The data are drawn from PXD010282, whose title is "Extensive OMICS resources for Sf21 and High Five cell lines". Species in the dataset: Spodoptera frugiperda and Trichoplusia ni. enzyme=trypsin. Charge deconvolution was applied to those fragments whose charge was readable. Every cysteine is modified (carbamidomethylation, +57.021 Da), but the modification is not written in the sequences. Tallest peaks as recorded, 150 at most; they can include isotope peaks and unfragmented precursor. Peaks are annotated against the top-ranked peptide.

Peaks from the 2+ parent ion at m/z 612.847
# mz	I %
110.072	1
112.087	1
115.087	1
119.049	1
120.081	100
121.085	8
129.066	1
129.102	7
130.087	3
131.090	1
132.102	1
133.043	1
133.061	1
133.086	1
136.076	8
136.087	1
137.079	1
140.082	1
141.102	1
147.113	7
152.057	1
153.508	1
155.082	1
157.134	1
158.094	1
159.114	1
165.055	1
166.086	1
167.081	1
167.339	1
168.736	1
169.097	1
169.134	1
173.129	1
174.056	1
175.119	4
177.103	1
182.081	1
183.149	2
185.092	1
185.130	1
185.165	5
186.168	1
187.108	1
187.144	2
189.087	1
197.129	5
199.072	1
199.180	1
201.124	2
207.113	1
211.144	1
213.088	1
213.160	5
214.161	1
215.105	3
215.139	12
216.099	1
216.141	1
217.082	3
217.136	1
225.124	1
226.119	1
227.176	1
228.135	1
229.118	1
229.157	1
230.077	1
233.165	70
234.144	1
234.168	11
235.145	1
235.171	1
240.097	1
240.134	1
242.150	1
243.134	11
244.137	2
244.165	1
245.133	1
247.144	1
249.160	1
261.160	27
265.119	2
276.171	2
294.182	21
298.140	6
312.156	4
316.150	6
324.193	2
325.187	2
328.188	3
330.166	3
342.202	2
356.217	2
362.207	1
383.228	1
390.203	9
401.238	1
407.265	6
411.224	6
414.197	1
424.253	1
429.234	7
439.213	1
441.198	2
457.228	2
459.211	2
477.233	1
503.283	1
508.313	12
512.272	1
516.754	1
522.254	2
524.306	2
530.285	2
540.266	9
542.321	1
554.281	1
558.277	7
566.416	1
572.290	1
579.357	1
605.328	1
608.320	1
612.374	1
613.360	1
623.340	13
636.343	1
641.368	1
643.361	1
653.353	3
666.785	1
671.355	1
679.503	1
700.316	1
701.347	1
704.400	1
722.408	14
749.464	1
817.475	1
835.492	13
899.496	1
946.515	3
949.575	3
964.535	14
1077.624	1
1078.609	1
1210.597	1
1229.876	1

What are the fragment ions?
147.113 → y1 +K
294.182 → y2 +F
407.265 → y3 +I
508.313 → y4 +T
623.340 → y5 +D
722.408 → y6 +V
835.492 → y7 +I
964.535 → y8 +E
1077.624 → y9 +L
261.160 → b2 +FL
390.203 → b3 +E
503.283 → b4 +I
129.102 → y1-H2O
130.087 → y1-NH3
276.171 → y2-H2O
605.328 → y5-H2O
704.400 → y6-H2O
817.475 → y7-H2O
233.165 → a2
362.207 → a3
185.165 → internal-IV-CO
187.144 → internal-TI-CO
189.087 → internal-DT-CO
197.129 → internal-TI-H2O
199.072 → internal-DT-H2O
213.160 → internal-IV
215.139 → internal-TI
217.082 → internal-DT
225.124 → internal-LE-H2O
243.134 → internal-LE
298.140 → internal-VDT-H2O
312.156 → internal-DTI-H2O
316.150 → internal-VDT
324.193 → internal-EIV-H2O
328.188 → internal-IVD
330.166 → internal-DTI
342.202 → internal-EIV
356.217 → internal-LEI
429.234 → internal-IVDT
457.228 → internal-EIVD
477.233 → internal-DTIF
120.081 → F immonium
121.085 → F immonium 13C
131.090 → y1-NH3 13C
186.168 → internal-IV-CO 13C
214.161 → internal-IV 13C
216.141 → internal-TI 13C
234.168 → a2 13C
235.171 → a2 13C2
244.137 → internal-LE 13C

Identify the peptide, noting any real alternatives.
FLEIVDTIFK
Confidence: very strong